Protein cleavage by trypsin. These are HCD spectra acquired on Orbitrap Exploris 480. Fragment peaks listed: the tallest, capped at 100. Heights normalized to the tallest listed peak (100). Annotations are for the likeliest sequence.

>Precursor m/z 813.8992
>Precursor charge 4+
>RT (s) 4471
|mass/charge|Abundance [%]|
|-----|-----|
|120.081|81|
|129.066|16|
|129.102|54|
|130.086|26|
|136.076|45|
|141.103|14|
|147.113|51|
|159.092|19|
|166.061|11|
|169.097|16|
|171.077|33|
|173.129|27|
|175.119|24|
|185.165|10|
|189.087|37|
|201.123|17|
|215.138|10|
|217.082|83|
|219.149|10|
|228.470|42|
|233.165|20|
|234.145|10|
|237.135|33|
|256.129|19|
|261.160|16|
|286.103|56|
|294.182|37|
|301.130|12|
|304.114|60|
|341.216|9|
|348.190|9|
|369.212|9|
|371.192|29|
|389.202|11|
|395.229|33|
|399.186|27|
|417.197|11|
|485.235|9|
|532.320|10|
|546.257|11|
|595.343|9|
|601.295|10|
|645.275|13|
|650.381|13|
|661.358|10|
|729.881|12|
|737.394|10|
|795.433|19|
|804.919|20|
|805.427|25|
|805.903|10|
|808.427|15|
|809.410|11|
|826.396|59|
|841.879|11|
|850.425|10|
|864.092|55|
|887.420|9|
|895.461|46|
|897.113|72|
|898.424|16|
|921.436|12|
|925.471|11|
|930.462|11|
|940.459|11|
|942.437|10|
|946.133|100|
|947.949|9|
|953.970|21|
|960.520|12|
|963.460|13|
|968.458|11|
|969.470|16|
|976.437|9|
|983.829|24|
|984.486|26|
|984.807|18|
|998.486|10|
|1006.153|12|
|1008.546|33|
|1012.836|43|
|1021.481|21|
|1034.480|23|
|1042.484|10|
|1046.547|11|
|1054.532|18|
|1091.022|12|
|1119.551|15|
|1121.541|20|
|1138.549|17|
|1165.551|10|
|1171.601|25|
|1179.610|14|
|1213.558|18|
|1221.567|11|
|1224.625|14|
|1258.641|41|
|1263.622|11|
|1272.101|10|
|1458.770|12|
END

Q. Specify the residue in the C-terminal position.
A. Lysine, symbol K.

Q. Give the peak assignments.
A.
ion	m/z
y1	147.113
y2	294.182
y3	395.229
y5	595.343
y7	795.433
y10	1138.549
y17(2+)	953.970
y22(3+)	826.396
y23(3+)	864.092
y24(3+)	897.113
y25(3+)	946.133
y26(3+)	983.829
y27(3+)	1012.836
b2	217.082
b3	304.114
b4	417.197
b9	960.520
y1-H2O	129.102
y1-NH3	130.086
b3-H2O	286.103
b4-H2O	399.186
b5-H2O	546.257
b18-H2O(2+)	984.486
a2	189.087
a4	389.202
precursor-H2O(4+)	809.410
internal-SL-CO	173.129
internal-SL	201.123
internal-IT	215.138
internal-LF-CO	233.165
internal-LF	261.160
internal-SLF	348.190
internal-ATPV	369.212
immonium F	120.081

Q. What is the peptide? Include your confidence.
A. TDSLFVLPSRDDATPVRDEPMDAESITFK
ID confidence: 99%

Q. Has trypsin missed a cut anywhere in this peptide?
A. 2 missed, following R10 and R17.

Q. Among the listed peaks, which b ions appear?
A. b2, b3, b4 and b9.

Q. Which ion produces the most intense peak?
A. m/z 946.133 corresponds to y25(3+), i.e. the last 25 residues (FVLPSRDDATPVRDEPMDAESITFK), charge 3+.

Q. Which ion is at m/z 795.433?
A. Peak at m/z 795.433, assigned y7: the last 7 residues (AESITFK), charge 1+.